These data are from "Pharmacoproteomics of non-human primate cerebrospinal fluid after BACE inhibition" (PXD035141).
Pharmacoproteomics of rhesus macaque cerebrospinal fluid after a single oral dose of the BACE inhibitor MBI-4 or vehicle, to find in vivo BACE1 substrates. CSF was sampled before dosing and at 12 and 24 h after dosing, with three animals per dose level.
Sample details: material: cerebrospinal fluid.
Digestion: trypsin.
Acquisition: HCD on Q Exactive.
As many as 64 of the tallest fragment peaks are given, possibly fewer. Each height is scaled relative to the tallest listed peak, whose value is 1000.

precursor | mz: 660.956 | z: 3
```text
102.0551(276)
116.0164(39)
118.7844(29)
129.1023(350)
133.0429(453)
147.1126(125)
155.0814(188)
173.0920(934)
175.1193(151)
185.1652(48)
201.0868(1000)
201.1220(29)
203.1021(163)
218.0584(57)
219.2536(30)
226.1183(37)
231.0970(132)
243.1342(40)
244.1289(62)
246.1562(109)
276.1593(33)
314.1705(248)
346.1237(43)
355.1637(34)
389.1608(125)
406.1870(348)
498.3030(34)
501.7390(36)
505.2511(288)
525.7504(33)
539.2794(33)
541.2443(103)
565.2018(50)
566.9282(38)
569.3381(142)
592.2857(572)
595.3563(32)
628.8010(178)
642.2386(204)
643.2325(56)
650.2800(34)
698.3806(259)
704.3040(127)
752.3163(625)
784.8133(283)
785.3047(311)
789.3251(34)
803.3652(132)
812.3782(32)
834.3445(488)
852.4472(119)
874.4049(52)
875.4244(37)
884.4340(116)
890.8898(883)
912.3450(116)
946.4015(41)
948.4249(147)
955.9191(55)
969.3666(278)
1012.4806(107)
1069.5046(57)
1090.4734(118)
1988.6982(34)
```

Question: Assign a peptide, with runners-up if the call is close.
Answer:
1. AELVREPGC(+57.02)GC(+57.02)C(+57.02)SVC(+57.02)AR: 0.99

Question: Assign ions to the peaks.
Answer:
y1 +R 175.1193
y2 +A 246.1562
y3 +C(+57.02) 406.1870
y4 +V 505.2511
y5 +S 592.2857
y6 +C(+57.02) 752.3163
y7 +C(+57.02) 912.3450
y8 +G 969.3666
y9++ +C(+57.02) 565.2018
y11++ +PG 642.2386
y13++ +RE 784.8133
y14++ +V 834.3445
y15++ +L 890.8898
b2 +AE 201.0868
b3 +L 314.1705
b5 +VR 569.3381
b6 +E 698.3806
b8 +PG 852.4472
b9 +C(+57.02) 1012.4806
b10 +G 1069.5046
y3-NH3 389.1608
y16-H2O++ 946.4015
a2 173.0920
int(PG) 155.0814
int(GC(+57.02)) 218.0584
int(EL) 243.1342
int(ELVR) 498.3030
immonium E 102.0551
immonium C(cam) 133.0429